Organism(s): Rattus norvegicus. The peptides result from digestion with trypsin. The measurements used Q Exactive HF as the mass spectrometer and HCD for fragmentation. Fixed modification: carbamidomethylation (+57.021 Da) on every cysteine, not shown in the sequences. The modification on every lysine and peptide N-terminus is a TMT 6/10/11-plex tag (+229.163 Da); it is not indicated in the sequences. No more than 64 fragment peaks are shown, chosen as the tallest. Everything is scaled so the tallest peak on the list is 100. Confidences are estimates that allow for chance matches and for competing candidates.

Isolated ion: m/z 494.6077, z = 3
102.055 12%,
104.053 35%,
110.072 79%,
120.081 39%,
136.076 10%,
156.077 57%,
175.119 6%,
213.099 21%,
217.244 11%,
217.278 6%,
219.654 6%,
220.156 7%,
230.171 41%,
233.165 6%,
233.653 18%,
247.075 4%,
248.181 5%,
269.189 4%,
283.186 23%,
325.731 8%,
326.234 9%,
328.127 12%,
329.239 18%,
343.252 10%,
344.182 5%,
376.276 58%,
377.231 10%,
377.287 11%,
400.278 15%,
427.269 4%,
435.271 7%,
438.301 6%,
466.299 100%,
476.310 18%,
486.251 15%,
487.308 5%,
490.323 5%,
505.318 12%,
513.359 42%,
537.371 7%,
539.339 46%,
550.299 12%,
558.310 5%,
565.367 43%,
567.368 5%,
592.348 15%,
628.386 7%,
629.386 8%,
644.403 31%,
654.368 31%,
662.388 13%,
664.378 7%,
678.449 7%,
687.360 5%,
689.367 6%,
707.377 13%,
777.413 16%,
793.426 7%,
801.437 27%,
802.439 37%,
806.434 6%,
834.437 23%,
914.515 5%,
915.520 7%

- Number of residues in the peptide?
  Number of residues: 9.

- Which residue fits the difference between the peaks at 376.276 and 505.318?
  The step is 129.042; glutamate (E) has residue mass 129.043 and matches it.

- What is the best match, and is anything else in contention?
  AVLMMDSEK [0.98]

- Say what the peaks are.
  y1 376.28, y2 505.32, y3 592.35, y4 707.38, b2 400.28, b3 513.36, b4 644.40, y2-H2O 487.31, y4-H2O 689.37, immonium E 102.06, immonium M 104.05, cleaved tag 230.17
Probable co-eluting peptide: IFSSEHDIFR (3+, m/z 493.93): y1 175.12, y3 435.27, b2 490.32, y4 550.30, y5 687.36, b5 793.43